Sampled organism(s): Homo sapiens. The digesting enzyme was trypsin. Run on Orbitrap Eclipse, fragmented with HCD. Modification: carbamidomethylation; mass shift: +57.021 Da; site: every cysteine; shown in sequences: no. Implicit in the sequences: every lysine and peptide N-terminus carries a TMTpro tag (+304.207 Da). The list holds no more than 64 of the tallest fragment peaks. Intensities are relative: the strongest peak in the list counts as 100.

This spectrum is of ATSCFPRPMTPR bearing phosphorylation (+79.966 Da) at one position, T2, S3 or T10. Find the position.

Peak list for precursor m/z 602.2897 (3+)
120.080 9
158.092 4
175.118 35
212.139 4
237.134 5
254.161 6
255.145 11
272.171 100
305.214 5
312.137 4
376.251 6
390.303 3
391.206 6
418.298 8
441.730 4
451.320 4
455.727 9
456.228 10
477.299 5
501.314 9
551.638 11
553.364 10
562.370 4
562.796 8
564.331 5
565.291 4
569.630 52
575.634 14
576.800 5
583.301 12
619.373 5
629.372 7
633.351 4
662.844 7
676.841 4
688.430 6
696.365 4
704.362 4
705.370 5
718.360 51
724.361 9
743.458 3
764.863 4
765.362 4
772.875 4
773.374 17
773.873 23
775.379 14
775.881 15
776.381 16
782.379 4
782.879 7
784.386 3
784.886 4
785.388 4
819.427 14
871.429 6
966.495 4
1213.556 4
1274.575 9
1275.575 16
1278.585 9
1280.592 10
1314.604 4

The location is T10: ATSCFPRPMT[Phospho]PR. The modification must be on T10, not on S3, to fit b7²⁺ at 562.796, b4 at 724.361 and b5 at 871.429. With the modification on T10 there is a fit to b7²⁺ at 562.796, b4 at 724.361 and b5 at 871.429; with it on T2 there is not.

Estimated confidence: 0.99
Identified fragments:
120.080 Imm-F
158.092 y1-NH3
175.118 y1
254.161 y2-H2O
255.145 y2-NH3
272.171 y2
305.214 tag ion
376.251 b1
477.299 b2
562.796 b7²⁺
564.331 b3
569.630 precursor-H3PO4³⁺
583.301 y5-H3PO4
676.841 b9²⁺
696.365 a4
718.360 b10-H3PO4²⁺
724.361 b4
871.429 b5